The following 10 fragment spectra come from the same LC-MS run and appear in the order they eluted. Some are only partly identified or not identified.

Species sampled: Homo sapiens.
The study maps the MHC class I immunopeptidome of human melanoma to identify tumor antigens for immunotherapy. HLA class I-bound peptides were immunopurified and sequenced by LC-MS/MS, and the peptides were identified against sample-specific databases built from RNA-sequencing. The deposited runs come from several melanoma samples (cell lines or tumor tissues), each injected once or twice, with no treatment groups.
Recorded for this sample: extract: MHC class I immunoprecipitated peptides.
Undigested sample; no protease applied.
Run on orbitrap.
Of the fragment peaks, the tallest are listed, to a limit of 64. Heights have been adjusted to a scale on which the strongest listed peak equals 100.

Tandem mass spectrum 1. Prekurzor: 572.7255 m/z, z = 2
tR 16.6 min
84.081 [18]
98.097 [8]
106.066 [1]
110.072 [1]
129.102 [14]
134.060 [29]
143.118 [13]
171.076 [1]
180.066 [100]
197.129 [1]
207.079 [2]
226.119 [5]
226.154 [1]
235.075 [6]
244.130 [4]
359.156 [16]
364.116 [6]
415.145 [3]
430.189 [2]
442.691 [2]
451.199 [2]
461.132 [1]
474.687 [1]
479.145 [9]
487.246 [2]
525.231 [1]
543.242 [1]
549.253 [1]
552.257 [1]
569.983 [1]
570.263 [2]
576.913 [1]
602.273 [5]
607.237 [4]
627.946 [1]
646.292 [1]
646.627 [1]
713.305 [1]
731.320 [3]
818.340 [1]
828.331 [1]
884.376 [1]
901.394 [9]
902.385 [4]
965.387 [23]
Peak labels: none
Candidates: none found

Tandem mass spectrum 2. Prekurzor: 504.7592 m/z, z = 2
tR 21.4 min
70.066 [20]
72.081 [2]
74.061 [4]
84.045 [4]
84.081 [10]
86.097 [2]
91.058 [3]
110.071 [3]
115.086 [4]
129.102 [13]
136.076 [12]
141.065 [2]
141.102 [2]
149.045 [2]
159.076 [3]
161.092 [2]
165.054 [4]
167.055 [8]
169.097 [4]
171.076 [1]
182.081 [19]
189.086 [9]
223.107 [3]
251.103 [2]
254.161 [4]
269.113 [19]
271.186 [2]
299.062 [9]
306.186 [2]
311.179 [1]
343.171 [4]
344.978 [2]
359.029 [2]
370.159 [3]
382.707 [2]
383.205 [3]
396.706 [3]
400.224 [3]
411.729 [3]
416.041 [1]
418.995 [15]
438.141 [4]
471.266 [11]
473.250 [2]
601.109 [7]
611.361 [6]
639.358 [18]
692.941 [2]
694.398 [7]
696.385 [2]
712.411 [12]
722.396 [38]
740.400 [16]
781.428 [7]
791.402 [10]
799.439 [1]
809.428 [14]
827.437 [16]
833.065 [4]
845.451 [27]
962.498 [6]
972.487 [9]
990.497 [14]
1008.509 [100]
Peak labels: none
Candidates: unassigned

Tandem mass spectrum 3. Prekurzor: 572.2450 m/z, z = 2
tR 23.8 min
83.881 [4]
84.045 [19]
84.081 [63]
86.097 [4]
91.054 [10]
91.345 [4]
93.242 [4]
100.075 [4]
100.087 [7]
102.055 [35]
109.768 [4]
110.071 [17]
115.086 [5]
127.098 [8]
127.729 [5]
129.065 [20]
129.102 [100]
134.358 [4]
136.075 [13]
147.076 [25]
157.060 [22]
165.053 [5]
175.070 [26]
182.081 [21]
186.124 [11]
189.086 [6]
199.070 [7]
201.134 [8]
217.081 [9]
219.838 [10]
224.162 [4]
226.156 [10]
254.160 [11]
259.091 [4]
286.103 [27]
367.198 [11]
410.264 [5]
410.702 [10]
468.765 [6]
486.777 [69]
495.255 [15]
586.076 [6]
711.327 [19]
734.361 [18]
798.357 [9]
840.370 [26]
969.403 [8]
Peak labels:
182.081 → y1 +Y
367.198 → y3 +GK
495.255 → y4 +Q
711.327 → y6 +TD
840.370 → y7 +E
969.403 → y8 +E
175.070 → b2 +SS
157.060 → b2-H2O
286.103 → b3-H2O
147.076 → a2
84.045 → immonium E-H2O
84.081 → immonium K-NH3
102.055 → immonium E
136.075 → immonium Y
Candidates:
1. SSEETDQGKY (98%)

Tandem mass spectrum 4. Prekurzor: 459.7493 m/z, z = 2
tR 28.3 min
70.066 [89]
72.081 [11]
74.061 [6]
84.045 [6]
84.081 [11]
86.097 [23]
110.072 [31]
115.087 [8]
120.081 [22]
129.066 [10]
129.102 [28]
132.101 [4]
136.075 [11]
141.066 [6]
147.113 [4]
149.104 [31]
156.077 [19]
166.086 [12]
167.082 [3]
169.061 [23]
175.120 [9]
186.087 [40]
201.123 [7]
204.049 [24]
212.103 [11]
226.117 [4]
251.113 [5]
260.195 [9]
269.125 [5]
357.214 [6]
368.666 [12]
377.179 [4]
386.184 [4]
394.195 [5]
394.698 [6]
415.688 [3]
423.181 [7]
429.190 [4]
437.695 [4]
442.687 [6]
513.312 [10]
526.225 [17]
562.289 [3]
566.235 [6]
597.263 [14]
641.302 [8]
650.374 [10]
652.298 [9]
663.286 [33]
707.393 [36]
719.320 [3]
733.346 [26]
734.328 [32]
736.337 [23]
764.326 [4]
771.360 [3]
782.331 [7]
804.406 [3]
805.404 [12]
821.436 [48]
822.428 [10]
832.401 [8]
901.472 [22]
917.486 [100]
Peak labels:
132.101 → y1 +L
357.214 → y3 +PQ
513.312 → y4 +R
650.374 → y5 +H
707.393 → y6 +G
821.436 → y7 +N
212.103 → b2 +PN
269.125 → b3 +G
562.289 → b5 +HR
394.195 → b7²⁺ +PQ
804.406 → y7-NH3
251.113 → b3-H2O
70.066 → immonium P
84.045 → immonium Q-NH3
86.097 → immonium L/I
110.072 → immonium H
Candidates:
1. PNGHRPQL (95%)

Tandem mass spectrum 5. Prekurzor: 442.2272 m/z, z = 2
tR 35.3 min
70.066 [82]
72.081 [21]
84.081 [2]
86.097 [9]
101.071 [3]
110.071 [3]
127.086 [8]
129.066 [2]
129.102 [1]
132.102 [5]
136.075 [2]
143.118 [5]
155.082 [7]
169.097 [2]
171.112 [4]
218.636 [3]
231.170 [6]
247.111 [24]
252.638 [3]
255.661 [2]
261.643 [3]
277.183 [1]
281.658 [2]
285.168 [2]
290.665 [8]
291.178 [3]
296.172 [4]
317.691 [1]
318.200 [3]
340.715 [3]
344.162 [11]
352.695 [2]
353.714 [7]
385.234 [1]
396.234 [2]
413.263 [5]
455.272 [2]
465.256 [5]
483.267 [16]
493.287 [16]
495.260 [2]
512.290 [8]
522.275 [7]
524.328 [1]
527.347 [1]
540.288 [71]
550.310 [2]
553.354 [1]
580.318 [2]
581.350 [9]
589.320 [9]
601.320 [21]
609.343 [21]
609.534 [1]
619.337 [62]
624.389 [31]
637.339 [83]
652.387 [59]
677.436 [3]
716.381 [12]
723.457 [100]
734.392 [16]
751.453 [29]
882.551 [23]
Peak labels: none
Candidates: no peptide assigned
Seems to contain ions of: GARKPAAVL, 2+, precursor 441.78. Ions: b2 129.066, y1 132.102, y2 231.170, b3 285.168, b4 413.263, b6 581.350, b7 652.387, b8 751.453

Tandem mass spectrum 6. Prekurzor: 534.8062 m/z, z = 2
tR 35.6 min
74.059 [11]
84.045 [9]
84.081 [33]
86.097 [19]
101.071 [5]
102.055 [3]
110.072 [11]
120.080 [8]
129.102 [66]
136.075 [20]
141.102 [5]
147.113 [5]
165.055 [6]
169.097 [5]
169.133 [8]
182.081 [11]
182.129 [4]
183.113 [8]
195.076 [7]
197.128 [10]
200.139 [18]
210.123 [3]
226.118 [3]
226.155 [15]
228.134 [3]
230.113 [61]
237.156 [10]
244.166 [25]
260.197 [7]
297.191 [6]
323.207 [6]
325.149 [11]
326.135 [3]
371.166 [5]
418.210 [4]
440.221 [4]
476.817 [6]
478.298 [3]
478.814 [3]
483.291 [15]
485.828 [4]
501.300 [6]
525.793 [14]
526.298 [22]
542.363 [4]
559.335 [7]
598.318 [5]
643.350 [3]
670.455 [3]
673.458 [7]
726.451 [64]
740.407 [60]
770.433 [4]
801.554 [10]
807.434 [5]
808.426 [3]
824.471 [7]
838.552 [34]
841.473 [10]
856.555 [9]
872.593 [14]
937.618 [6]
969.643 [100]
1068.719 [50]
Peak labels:
147.113 → y1 +K
244.166 → y2 +P
501.300 → y5 +GSL
726.451 → y7 +PK
841.473 → y8 +D
228.134 → b2 +QV
129.102 → y1-H2O
226.155 → y2-H2O
483.291 → y5-H2O
210.123 → b2-H2O
325.149 → b3-H2O
326.135 → b3-NH3
807.434 → b8-H2O
808.426 → b8-NH3
101.071 → a1
200.139 → a2
526.298 → p-NH3²⁺
84.045 → immonium Q-NH3
84.081 → immonium K-NH3
86.097 → immonium L/I
Candidates:
1. QVDPKGSLPK (98%)
Another precursor seems to contribute: VPAKAKLTKL, 2+, precursor 534.86. Ions: b2 197.128, y2 260.197, y6 673.458, y7 801.554, y8 872.593, b9 937.618, y9 969.643

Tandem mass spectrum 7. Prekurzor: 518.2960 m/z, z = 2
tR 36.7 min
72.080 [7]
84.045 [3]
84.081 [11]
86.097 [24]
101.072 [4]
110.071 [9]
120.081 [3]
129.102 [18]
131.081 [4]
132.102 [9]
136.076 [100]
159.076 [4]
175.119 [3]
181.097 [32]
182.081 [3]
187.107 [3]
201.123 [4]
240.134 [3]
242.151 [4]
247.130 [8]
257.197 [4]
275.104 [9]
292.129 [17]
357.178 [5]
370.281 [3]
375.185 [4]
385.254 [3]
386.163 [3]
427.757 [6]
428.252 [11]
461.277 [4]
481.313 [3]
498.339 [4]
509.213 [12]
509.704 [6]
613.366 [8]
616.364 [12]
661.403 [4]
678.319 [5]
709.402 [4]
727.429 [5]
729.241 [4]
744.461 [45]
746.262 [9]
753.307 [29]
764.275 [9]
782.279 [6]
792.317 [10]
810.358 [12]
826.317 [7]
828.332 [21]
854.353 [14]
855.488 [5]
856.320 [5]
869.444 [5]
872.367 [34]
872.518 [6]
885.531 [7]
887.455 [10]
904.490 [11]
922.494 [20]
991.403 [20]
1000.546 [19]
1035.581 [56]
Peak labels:
132.102 → y1 +L
247.130 → y2 +D
375.185 → y3 +Q
616.364 → y5 +KI
744.461 → y6 +K
872.518 → y7 +Q
292.129 → b2 +YQ
661.403 → b5 +KKI
904.490 → b7 +QD
357.178 → y3-H2O
727.429 → y6-NH3
855.488 → y7-NH3
427.757 → y7-H2O²⁺
428.252 → y7-NH3²⁺
275.104 → b2-NH3
887.455 → b7-NH3
1035.581 → p
370.281 → internal-KKI
385.254 → internal-QKK
498.339 → internal-QKKI
84.045 → immonium Q-NH3
84.081 → immonium K-NH3
86.097 → immonium L/I
101.072 → immonium Q
136.076 → immonium Y
Candidates:
1. YQKKIQDL (95%)

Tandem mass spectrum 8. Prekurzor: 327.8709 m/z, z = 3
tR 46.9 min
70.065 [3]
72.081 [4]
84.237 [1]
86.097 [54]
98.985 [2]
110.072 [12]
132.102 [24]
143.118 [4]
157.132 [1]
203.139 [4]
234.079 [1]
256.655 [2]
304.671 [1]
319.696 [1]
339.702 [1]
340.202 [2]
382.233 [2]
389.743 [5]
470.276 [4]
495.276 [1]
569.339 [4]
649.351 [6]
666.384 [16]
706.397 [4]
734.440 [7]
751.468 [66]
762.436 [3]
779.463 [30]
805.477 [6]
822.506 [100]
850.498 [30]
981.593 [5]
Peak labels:
132.102 → y1 +L
203.139 → y2 +A
256.655 → b4²⁺
666.384 → b6 +PG
779.463 → b7 +L
850.498 → b8 +A
495.276 → b4-NH3
649.351 → b6-NH3
762.436 → b7-NH3
751.468 → a7
822.506 → a8
981.593 → p
70.065 → immonium P
86.097 → immonium L/I
Candidates:
1. RAQRPGLAL (90%)

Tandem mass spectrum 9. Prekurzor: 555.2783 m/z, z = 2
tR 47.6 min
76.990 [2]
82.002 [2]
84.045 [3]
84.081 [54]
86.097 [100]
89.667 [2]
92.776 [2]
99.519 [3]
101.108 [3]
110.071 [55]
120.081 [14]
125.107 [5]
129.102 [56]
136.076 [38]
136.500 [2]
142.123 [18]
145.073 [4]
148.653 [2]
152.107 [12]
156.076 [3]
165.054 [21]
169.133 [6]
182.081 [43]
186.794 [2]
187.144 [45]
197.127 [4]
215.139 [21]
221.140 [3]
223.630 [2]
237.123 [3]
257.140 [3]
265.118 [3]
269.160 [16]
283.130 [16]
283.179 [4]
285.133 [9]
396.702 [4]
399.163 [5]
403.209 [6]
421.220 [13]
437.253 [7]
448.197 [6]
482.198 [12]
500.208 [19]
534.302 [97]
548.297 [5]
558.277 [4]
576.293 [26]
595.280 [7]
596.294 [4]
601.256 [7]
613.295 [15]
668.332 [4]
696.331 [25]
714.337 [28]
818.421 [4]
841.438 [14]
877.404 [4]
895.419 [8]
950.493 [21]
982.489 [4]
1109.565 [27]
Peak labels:
182.081 → y1 +Y
283.130 → y2 +T
895.419 → y8
215.139 → b2 +LT
613.295 → b6
714.337 → b7 +T
265.118 → y2-H2O
877.404 → y8-H2O
197.127 → b2-H2O
595.280 → b6-H2O
696.331 → b7-H2O
187.144 → a2
399.163 → internal-SSSH
86.097 → immonium L/I
110.071 → immonium H
136.076 → immonium Y
Candidates:
1. LTSSSHTLTY (90%)
Another precursor seems to contribute: KYFHPPAHL, 2+, precursor 555.30. Ions: y2 269.160, y4 437.253, y5 534.302, b4 576.293, b7 841.438

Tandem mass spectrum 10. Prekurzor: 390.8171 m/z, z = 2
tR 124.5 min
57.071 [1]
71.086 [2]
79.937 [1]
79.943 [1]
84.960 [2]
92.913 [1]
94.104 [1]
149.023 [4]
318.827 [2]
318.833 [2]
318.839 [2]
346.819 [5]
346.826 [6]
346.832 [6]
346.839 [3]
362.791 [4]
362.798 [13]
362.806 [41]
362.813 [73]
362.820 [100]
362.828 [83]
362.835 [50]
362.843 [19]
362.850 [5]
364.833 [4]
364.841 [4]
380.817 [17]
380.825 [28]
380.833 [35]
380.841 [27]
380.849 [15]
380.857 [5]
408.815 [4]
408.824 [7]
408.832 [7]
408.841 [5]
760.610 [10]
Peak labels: none
Candidates: unassigned